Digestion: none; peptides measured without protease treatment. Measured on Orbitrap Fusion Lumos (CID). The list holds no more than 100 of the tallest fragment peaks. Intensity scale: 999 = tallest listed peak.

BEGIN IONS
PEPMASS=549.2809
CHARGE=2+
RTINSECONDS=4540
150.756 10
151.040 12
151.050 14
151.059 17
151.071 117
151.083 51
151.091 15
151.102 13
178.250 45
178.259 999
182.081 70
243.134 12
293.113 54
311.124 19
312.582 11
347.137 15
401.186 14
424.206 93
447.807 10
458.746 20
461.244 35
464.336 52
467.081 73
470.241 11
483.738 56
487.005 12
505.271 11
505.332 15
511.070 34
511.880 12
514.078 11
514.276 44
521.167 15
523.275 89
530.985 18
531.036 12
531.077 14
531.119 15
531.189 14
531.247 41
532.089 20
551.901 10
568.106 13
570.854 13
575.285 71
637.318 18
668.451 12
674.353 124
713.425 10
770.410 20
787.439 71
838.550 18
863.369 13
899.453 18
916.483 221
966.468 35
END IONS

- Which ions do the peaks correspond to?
  y1 (182.081) | y2 (311.124) | y3 (424.206) | y4 (523.275) | y5 (637.318) | b4 (461.244) | b5 (575.285) | b6 (674.353) | b7 (787.439) | b8 (916.483) | y2-H2O (293.113) | y4-H2O (505.271) | b7-NH3 (770.410) | b8-NH3 (899.453)

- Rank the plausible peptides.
  1) SM[Oxidation]ILNVLEY, probability 99%

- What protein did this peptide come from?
  Proteasome inhibitor PI31 subunit (PSMF1, Q92530), residues 88 to 96.

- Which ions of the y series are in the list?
  y1, y2, y3, y4 and y5.

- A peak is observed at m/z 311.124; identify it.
  Ion y2 is the peak at m/z 311.124: the last 2 residues (EY), charge 1+.